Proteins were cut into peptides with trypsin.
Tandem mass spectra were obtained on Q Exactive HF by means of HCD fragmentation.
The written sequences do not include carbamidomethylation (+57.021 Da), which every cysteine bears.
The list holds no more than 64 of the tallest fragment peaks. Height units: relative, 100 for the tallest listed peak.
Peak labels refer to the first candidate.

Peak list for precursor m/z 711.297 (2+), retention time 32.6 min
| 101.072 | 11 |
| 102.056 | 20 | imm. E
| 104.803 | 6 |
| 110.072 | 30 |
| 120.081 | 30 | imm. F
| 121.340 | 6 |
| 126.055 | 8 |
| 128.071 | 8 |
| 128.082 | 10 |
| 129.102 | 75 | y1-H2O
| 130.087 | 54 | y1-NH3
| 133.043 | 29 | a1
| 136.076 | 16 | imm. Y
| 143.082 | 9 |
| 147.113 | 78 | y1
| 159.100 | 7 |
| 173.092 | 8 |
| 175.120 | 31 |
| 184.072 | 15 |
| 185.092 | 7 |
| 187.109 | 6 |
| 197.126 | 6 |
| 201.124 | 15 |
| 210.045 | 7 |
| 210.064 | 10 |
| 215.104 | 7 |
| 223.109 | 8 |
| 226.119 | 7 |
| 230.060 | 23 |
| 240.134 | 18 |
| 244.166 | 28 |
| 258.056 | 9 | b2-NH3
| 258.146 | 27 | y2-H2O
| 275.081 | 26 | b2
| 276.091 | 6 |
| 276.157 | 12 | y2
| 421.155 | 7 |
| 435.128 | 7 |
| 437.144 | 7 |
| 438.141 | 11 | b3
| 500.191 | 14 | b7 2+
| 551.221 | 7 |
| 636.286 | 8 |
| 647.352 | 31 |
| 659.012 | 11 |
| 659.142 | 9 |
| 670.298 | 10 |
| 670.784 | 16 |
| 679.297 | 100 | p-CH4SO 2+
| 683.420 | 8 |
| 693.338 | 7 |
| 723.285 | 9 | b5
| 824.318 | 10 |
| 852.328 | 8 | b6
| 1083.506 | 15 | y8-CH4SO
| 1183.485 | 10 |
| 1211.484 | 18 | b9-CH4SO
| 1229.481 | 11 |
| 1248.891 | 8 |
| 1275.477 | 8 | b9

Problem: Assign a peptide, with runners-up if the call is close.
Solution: CNYEREM[+15.9949]FEK [confident, 99%]

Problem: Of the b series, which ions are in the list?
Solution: b2, b3, b5, b6, b7 and b9.